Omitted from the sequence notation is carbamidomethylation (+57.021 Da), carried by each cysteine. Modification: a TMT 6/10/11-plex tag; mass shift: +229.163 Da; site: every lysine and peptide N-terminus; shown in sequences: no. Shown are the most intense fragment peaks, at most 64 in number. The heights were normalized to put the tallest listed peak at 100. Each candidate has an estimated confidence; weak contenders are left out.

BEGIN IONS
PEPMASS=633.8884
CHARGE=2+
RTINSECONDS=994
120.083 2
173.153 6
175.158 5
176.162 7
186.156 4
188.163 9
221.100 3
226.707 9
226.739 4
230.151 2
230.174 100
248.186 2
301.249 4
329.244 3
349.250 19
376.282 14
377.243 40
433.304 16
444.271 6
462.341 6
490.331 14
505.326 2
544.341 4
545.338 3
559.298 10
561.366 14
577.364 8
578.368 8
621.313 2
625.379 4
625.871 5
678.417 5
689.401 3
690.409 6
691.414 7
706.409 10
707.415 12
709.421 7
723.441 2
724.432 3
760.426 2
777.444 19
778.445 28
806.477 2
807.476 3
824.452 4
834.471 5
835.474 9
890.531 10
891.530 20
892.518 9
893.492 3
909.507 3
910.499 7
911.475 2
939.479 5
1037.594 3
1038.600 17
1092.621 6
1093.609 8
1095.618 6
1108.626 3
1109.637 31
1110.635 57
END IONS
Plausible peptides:
1. FISEQGK (confidence 0.99)
Calculated monoisotopic mass: 1265.7385 Da
Mass error: +18.7 ppm
Intensity explained: 46%
Source protein: Small ribosomal subunit protein bS18c (rps18, P56807)
Location: 39-45
Protein's organism: Arabidopsis thaliana
Precursor neutral mass: 1265.762 Da
Residues whose order the peaks leave open: none
Assignments:
120.08 F immonium
230.17 intact tag
349.25 a1
376.28 y1
377.24 b1
433.30 y2
490.33 b2
544.34 y3-NH3
545.34 y3-NH3 M+1
561.37 y3
577.36 b3
625.38 precursor-NH3²⁺
625.87 precursor-NH3²⁺ M+1
678.42 a4
690.41 y4
706.41 b4
777.44 y5
806.48 a5
834.47 b5
890.53 y6

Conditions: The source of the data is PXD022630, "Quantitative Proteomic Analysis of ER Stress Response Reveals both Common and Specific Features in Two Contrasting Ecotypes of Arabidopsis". Organism of origin: Arabidopsis thaliana. Whole 9-day-old seedlings treated 12 h with 5 µg/mL tunicamycin or untreated; urea lysis, TCA precipitation, trypsin digestion, TMT labelling, high-pH reverse-phase fractionation, nanoLC-MS/MS on Q Exactive Plus. Sample details: material: whole seedlings. Enzyme: trypsin. Which fragmentation method? HCD.